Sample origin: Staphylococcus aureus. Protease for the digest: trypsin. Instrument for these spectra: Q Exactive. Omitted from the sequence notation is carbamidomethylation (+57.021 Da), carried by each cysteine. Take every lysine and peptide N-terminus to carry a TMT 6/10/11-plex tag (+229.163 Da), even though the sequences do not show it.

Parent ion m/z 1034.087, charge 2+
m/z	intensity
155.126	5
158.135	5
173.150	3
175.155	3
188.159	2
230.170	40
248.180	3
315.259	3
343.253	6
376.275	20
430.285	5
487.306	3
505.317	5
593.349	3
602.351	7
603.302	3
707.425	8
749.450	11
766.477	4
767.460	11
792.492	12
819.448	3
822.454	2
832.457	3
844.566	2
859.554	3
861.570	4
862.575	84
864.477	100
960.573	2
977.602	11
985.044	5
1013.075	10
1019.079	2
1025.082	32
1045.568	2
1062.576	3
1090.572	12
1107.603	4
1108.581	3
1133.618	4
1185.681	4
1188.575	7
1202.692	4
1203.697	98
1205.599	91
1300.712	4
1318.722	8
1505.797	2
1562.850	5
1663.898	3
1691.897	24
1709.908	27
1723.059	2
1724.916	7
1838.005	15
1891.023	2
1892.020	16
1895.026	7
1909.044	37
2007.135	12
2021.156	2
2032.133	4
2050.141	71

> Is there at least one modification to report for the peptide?
No, none to report.

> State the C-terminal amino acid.
Residue: lysine (K).

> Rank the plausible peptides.
LSYRDPEDKEK (prob. 99%)

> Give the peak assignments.
376.275: y1, 505.317: y2, 862.575: y3, 977.602: y4, 1203.697: y6, 602.351: y6++, 1318.722: y7, 819.448: y9++, 1724.916: y10, 343.253: b1, 430.285: b2, 593.349: b3, 749.450: b4, 864.477: b5, 1090.572: b7, 1205.599: b8, 603.302: b8++, 1562.850: b9, 1691.897: b10, 487.306: y2-H2O, 844.566: y3-H2O, 960.573: y4-NH3, 1185.681: y6-H2O, 1300.712: y7-H2O, 1188.575: b8-NH3, 315.259: a1, 1062.576: a7, 1663.898: a10, 1025.082: parent-H2O++, 230.170: cleaved tag

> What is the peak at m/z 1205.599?
m/z 1205.599 is assigned as b8, that is, the first 8 residues (LSYRDPED), charge 1+.

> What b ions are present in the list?
b1, b2, b3, b4, b5, b7, b8, b9 and b10.

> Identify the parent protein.
Threonine--tRNA ligase (thrS, P67584), residues 422 to 432.

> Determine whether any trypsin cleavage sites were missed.
The peptide has 2, after R4 and K9.